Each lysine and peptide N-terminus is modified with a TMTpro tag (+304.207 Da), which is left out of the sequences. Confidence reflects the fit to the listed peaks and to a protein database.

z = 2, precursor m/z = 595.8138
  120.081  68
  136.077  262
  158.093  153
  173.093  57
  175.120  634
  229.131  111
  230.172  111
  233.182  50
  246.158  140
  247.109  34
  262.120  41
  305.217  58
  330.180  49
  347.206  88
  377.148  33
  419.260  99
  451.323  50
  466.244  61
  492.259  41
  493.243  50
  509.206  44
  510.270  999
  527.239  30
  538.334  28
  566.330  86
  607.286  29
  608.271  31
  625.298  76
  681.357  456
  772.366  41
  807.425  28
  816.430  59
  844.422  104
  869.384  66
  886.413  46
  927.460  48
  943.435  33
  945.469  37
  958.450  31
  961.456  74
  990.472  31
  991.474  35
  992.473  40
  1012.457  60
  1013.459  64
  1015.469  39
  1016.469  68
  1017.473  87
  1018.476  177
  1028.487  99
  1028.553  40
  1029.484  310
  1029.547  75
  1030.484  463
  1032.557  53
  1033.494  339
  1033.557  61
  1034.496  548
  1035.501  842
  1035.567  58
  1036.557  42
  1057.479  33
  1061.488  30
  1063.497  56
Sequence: NFDYTAR - high
PTMs: only the fixed ones
Molecular formula: C47[13C]7H80N12[15N]2O16
Calculated monoisotopic mass: 1189.6052 Da
Precursor mass error: +6.6 ppm
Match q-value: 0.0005
Source protein: ATP-dependent RNA helicase DHX29 (Dhx29, Q6PGC1)
Residues: 364-370
Organism: Mus musculus
Measured neutral mass: 1189.613 Da
Stretches of unproven order: none
Assigned peaks:
m/z 510.270: y4
m/z 175.120: y1
m/z 681.357: b3
m/z 136.077: imm. Y
m/z 158.093: y1-17
m/z 246.158: y2
m/z 229.131: y2-17
m/z 844.422: b4
m/z 419.260: b1
m/z 347.206: y3
m/z 566.330: b2
m/z 625.298: y5
m/z 120.081: imm. F
m/z 816.430: a4
m/z 305.217: intact tag
m/z 173.093: internal TA
m/z 493.243: y4-17
m/z 330.180: y3-17
m/z 927.460: b5-18
m/z 772.366: y6
m/z 492.259: y4-18
m/z 945.469: b5
m/z 608.271: y5-17
m/z 607.286: y5-18
m/z 538.334: a2

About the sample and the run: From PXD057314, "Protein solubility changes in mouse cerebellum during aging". The origin of the sample is Mus musculus. The sample: run type: fraction series; material: cerebellum; fraction: 64. Proteins were cut into peptides with trypsin. Fragmentation by HCD; spectra measured on Orbitrap Exploris 480.